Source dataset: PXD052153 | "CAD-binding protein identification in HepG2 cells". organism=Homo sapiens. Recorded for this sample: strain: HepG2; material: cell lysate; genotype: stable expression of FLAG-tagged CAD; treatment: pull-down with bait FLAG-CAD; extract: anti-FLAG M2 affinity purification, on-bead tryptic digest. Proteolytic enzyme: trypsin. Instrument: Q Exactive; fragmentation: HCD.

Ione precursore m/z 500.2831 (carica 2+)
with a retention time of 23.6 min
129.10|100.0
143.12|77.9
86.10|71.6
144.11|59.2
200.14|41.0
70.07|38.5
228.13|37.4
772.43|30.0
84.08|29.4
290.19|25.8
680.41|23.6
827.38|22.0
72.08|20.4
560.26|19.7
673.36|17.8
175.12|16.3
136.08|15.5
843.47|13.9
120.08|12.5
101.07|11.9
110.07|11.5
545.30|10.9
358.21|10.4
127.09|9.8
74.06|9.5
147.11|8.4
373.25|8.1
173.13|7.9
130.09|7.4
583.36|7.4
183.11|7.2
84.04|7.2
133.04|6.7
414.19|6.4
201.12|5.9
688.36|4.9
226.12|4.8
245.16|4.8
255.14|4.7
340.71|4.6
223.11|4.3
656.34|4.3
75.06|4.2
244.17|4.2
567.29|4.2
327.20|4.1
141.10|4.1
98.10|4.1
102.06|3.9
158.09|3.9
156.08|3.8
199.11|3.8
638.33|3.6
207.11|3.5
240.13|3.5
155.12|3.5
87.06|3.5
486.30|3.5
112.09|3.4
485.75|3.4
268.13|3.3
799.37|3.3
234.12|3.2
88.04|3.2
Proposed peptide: [+57.0215]-VAVQGDVVR - high
Elemental formula: C42H74N14O14 | Calculated monoisotopic mass: 998.5509 Da | Mass error: +0.8 ppm | Share of listed intensity explained: 36% | Bond coverage: 6 of 8 | Protein: Bifunctional glutamate/proline--tRNA ligase (EPRS1, P07814) | Location: 757-765 | Taxon: Homo sapiens | Observed mass: 998.552 Da | Residues the ladder does not order: G5-D6
Annotated peaks: 72.08 = imm V, 84.04 = imm Q-NH3, 88.04 = imm D, 101.07 = imm Q, 112.09 = imm R-NH3, 129.10 = a1+, 158.09 = y1-NH3+, 175.12 = y1+, 200.14 = a2+, 228.13 = b2+, 327.20 = b3+, 373.25 = y3+, 545.30 = y5+, 656.34 = y6-NH3+, 673.36 = y6+, 772.43 = y7+, 843.47 = y8+